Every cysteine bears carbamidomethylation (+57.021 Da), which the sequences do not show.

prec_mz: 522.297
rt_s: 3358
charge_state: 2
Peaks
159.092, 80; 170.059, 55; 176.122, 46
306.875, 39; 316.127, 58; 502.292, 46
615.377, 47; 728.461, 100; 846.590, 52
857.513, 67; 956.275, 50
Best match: WEIIDVIR
Match confidence: 0.99
Modified residues: none | Chemical formula: C49H78N12O13 | Backbone bonds with an ion: 4 of 7 | Protein: Transcription initiation factor TFIID subunit 1 (taf-1, G5EGM3) | Location: 943-950 | Protein's organism: Caenorhabditis elegans | Measured neutral mass: 1042.579 Da
Peak identities:
W immonium: 159.09
b2: 316.13
y4: 502.29
y5: 615.38
y6: 728.46
y7: 857.51

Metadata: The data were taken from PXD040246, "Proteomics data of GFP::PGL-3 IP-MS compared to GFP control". Organism: Caenorhabditis elegans. Conditions of this sample: material: embryos; treatment: heat stress (26 °C); extract: GFP-Trap immunoprecipitation. Peptides were generated by digestion with trypsin. Tandem mass spectra were obtained on Orbitrap Exploris 480 by means of HCD fragmentation.